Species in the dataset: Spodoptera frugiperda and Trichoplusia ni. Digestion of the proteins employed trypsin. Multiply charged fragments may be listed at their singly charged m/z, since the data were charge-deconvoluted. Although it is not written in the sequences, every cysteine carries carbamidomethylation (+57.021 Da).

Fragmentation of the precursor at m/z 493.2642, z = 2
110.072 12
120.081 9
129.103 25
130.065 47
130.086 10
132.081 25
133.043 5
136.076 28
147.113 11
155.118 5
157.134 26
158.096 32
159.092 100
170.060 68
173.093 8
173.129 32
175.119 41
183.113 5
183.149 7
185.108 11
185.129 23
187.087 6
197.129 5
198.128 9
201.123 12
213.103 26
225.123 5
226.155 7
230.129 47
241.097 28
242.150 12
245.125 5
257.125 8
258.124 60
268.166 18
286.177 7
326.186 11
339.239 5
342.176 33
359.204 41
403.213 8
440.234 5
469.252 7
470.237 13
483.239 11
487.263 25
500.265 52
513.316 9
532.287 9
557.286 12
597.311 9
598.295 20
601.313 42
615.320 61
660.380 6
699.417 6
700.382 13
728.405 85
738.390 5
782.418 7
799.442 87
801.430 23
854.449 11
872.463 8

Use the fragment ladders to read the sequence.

The precursor m/z of 493.2642 at charge 2+ translates to a neutral mass of 984.514 Da.

The y ladder begins at 19.018 (water plus a proton) and is read from the C-terminus:
y1 175.119: +156.101 = R
y3 359.204: +184.085 = possibly P + S
y4 487.263: +128.059 = Q
y5 615.320: +128.057 = Q
y6 728.405: +113.085 = L/I
y7 799.442: +71.037 = A
From the final y ion to the whole peptide (MH+): 186.08 = W

What the steps support is WALQQ<gap 184.085>R; they leave the rest open. Any L could be I.

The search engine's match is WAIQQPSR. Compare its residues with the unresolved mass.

184.085: PS, 184.085 by calculation
Calculated mass 984.514 Da; observed 984.514 Da.

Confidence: 99%
Peak annotations: 175.119 = y1, 359.204 = y3, 487.263 = y4, 615.320 = y5, 728.405 = y6, 799.442 = y7, 258.124 = b2, 245.125 = y2-NH3, 342.176 = y3-NH3, 469.252 = y4-H2O, 470.237 = y4-NH3, 597.311 = y5-H2O, 598.295 = y5-NH3, 782.418 = y7-NH3, 230.129 = a2, 157.134 = internal-AI-CO, 185.129 = internal-AI, 242.150 = internal-IQ, 257.125 = internal-QQ, 159.092 = imm. W